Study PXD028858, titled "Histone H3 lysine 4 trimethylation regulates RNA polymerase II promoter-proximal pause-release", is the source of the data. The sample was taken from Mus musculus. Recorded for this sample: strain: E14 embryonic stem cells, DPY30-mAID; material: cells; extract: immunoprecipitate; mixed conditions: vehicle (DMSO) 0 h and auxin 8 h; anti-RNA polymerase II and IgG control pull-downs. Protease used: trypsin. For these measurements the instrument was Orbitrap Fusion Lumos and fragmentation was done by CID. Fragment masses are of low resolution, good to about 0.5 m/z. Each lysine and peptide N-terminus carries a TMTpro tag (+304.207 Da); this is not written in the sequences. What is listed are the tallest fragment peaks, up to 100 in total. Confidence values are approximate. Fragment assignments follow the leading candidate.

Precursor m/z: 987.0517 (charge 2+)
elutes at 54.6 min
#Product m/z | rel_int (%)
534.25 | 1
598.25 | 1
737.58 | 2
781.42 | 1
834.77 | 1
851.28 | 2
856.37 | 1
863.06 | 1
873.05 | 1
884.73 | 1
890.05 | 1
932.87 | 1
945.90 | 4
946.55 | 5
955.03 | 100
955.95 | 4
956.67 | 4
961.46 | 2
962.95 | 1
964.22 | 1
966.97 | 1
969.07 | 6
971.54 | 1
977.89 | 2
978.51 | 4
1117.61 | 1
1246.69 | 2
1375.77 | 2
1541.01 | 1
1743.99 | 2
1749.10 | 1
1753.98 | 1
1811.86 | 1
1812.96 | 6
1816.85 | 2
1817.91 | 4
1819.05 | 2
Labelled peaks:
737.58 → b1
1246.69 → b5
Peptide: KNHEEEM(+15.99)K
Estimated confidence: strong, 90%
Modified residues: oxidation on M7
Chemical formula: C66[13C]21H144N16[15N]6O26S
Monoisotopic mass: 1972.0869 Da
Error: +1.0 ppm
Matched intensity: 2%
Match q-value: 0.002
Neutral mass: 1972.089 Da
Stretches of unproven order: N2-E5, E6-K8